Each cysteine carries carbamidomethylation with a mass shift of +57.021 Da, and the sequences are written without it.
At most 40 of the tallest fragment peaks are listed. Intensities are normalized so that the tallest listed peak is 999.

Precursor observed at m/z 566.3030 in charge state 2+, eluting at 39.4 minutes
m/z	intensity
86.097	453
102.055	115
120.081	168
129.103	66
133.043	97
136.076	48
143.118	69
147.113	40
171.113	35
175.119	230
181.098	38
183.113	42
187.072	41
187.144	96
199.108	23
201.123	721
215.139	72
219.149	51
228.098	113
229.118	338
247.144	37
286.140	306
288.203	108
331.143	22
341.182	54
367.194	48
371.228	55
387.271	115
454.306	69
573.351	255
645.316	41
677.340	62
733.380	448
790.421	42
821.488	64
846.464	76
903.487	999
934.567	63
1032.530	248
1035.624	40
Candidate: VEGLCWVLR, probability 0.99
PTMs: only the fixed ones; Elemental formula: C51H82N14O13S; Monoisotopic mass: 1130.5907 Da; Precursor mass error: +0.7 ppm; Protein match: 5'-3' exoribonuclease 2 (XRN2, Q9H0D6); Location: 543-551; Organism: Homo sapiens; Order taken from the database: none
Identified fragments: 86.10 immonium L/I; 102.06 immonium E; 133.04 immonium C(cam); 143.12 internal GL-CO; 171.11 internal GL; 175.12 y1; 187.07 internal EG; 201.12 a2; 229.12 b2; 286.14 b3; 288.20 y2; 331.14 internal GLC; 367.19 y5^2; 387.27 y3; 573.35 y4; 733.38 y5; 846.46 y6; 903.49 y7; 1032.53 y8

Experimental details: The analysed material came from Homo sapiens. Fragmentation mode: HCD.